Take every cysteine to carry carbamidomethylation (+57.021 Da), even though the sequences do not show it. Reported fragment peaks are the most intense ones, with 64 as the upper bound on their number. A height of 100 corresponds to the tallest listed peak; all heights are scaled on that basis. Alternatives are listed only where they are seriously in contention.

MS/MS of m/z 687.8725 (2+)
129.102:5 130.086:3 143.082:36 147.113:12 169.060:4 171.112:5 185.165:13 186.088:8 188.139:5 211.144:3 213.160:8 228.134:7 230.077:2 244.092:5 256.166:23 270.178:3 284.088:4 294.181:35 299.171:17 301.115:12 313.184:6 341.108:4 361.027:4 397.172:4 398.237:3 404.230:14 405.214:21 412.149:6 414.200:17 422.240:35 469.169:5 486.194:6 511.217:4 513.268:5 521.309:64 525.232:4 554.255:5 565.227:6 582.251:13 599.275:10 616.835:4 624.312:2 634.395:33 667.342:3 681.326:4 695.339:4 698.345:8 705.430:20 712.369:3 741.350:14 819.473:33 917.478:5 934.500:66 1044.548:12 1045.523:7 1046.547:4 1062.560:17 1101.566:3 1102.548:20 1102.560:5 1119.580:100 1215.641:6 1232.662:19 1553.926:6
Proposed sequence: (+43.01)-VLGQDNAIVQFK
ID confidence: more likely than not
Measured neutral mass: 1373.730 Da
Labelled peaks: y1 +K 147.113, y2 +F 294.181, y3 +Q 422.240, y4 +V 521.309, y5 +I 634.395, y6 +A 705.430, y7 +N 819.473, y8 +D 934.500, y9 +Q 1062.560, y10 +G 1119.580, y11 +L 1232.662, y11(2+) 616.835, b1 +(+43.01)-V 143.082, b2 +L 256.166, b3 +G 313.184, b7 741.350, y1-H2O 129.102, y1-NH3 130.086, y3-H2O 404.230, y3-NH3 405.214, y8-NH3 917.478, y9-H2O 1044.548, y9-NH3 1045.523, y10-H2O 1101.566, y10-NH3 1102.548, y11-NH3 1215.641, int. LG 171.112, int. IV-CO 185.165, int. GQ 186.088, int. IV 213.160, int. VQ 228.134, int. DN 230.077, int. QD 244.092, int. LGQ 299.171, int. GQD 301.115, int. NAIV 398.237, int. LGQD 414.200

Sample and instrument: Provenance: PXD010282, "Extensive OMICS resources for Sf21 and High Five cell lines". The study's record names Spodoptera frugiperda and Trichoplusia ni. Digestion protease: trypsin. Peaks come from MaxQuant's processed lists, in which most multiply charged fragments are given as 1+.